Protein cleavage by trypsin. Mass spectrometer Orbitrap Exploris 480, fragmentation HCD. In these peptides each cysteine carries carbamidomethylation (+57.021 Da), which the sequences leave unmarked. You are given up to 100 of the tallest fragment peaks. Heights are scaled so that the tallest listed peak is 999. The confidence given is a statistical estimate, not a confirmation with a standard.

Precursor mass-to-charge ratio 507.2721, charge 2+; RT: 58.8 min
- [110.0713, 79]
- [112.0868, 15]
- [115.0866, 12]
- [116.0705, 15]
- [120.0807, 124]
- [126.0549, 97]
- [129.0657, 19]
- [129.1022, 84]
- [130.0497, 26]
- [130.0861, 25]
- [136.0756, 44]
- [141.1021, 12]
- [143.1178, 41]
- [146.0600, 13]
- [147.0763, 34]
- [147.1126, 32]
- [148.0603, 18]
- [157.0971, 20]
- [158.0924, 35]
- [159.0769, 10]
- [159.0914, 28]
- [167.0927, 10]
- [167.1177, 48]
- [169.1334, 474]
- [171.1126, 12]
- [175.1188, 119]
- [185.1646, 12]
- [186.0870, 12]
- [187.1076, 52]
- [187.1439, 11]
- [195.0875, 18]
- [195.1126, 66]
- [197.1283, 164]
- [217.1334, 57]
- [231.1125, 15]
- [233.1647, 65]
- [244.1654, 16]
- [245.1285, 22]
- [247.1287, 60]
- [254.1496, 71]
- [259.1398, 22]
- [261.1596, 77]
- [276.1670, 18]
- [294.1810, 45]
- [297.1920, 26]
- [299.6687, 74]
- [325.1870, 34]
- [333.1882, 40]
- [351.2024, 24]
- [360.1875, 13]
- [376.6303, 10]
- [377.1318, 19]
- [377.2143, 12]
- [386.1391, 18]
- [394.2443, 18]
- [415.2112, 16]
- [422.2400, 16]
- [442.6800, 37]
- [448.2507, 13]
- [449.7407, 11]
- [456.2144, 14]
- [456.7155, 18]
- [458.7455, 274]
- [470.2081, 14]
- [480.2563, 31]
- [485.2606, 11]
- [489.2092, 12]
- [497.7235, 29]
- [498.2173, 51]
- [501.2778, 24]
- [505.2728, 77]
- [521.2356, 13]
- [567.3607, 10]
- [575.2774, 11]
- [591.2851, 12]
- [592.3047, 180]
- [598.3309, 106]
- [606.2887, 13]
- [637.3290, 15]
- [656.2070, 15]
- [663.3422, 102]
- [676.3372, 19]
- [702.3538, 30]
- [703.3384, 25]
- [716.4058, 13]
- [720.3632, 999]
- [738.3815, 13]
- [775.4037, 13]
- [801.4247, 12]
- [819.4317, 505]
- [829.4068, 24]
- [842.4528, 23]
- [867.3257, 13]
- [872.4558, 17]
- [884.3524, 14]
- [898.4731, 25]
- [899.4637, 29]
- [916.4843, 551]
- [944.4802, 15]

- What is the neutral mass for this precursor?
  It comes to 1012.530 Da, via (m/z − 1.00728) × 2.

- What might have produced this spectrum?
  PPVGASGATTR (prob. 0.99)

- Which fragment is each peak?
  175.1188 (y1) | 276.1670 (y2) | 377.2143 (y3) | 448.2507 (y4) | 505.2728 (y5) | 592.3047 (y6) | 663.3422 (y7) | 720.3632 (y8) | 819.4317 (y9) | 916.4843 (y10) | 458.7455 (y10(2+)) | 195.1126 (b2) | 294.1810 (b3) | 351.2024 (b4) | 422.2400 (b5) | 637.3290 (b8) | 738.3815 (b9) | 158.0924 (y1-NH3) | 259.1398 (y2-NH3) | 360.1875 (y3-NH3) | 575.2774 (y6-NH3) | 702.3538 (y8-H2O) | 703.3384 (y8-NH3) | 801.4247 (y9-H2O) | 898.4731 (y10-H2O) | 899.4637 (y10-NH3) | 449.7407 (y10-H2O(2+)) | 333.1882 (b4-H2O) | 167.1177 (a2) | 394.2443 (a5) | 129.0657 (int(GA)) | 129.1022 (int(VG-CO)) | 157.0971 (int(VG)) | 159.0769 (int(AS)) | 169.1334 (int(PV-CO)) | 197.1283 (int(PV)) | 254.1496 (int(PVG)) | 325.1870 (int(PVGA)) | 112.0868 (imm. R-NH3)

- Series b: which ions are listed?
  b2, b3, b4, b5, b8 and b9.